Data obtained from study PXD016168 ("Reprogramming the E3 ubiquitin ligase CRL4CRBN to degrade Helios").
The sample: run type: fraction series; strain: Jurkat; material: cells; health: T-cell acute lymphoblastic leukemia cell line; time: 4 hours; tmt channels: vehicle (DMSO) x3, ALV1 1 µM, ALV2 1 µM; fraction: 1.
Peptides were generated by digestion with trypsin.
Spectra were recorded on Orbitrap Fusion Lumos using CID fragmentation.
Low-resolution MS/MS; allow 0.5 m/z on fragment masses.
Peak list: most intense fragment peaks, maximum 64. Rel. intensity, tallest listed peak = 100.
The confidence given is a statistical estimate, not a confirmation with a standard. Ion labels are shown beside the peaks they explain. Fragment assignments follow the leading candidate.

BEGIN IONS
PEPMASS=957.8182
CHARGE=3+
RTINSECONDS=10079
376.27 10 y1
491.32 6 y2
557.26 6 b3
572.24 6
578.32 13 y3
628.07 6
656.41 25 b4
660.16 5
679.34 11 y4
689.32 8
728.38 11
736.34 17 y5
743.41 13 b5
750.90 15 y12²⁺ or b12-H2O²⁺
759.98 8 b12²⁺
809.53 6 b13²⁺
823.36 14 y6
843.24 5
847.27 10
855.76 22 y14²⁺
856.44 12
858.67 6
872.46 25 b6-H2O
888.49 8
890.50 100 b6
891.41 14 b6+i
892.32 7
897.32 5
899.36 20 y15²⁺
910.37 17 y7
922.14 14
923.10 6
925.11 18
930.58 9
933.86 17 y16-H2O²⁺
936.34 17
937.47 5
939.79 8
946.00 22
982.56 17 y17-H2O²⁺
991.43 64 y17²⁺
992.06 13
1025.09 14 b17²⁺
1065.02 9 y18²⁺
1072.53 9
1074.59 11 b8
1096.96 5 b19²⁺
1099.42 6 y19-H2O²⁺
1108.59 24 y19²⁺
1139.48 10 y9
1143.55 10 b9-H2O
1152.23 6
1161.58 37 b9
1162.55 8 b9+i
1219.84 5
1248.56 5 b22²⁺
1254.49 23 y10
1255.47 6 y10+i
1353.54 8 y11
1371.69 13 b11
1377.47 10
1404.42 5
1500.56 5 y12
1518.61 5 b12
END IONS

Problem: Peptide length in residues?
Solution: Residue count: 23.

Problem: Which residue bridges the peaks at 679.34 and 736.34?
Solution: The separation is 57.00, consistent with glycine (G) at residue mass 57.02.

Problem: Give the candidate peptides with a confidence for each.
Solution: (+229.16)-VDLVSFPSSPIM(+15.99)VDNDSSGTSDK(+229.16) (prob. 99%)

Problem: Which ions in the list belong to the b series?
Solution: b3, b4, b5, b6, b8, b9, b11, b12, b13, b17, b19 and b22.

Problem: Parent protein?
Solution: Trimethylguanosine synthase (TGS1, Q96RS0), residues 290 to 312.